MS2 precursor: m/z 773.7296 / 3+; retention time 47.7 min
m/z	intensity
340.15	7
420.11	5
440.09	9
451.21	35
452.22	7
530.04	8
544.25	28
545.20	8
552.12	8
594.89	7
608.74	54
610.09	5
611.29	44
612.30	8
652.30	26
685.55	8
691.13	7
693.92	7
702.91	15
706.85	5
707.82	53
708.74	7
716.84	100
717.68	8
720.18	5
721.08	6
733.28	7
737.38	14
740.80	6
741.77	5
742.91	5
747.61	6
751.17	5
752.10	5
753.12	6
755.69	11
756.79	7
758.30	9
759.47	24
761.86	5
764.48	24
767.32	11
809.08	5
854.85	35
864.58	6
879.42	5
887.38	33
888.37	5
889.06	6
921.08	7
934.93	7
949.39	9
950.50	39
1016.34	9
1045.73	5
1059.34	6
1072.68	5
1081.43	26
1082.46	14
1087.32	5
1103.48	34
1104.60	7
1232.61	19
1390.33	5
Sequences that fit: {"(tmtpro)-DSTTVAAHESEIYC(cam)K(tmtpro)": 0.99}
Mods: a TMTpro tag on the N-terminus, carbamidomethylation on C14 and a TMTpro tag on K15; Formula: C87[13C]14H161N21[15N]4O34S; Mass error: -1.7 ppm; Matched intensity: 66%; Bonds covered: 9 of 14; Neutral mass: 2318.167 Da; Specificity: one end was not made by the enzyme
Peaks accounted for: y1 451.21 | y2 611.29 | y4 887.38 | y5 1016.34 | y6 1103.48 | y6++ 552.12 | y7 1232.61 | y8++ 685.55 | y9++ 721.08 | b1 420.11 | b6 879.42 | b6++ 440.09 | b8 1087.32 | b8++ 544.25 | b9++ 608.74 | b10++ 652.30 | b11++ 716.84 | b13++ 854.85 | b14++ 934.93 | b11-H2O++ 707.82 | b12-H2O++ 764.48 | y14++ or b7 950.50 | y1 M+1 452.22 | y2 M+1 612.30 | y4 M+1 888.37 | y6 M+1 1104.60

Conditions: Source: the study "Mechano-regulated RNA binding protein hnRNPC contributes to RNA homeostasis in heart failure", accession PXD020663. Sample source (organism): Homo sapiens. Proteolysis: trypsin. The measurements used Orbitrap Fusion Lumos as the mass spectrometer and CID for fragmentation. The fragment scans are low resolution (about ±0.5 m/z).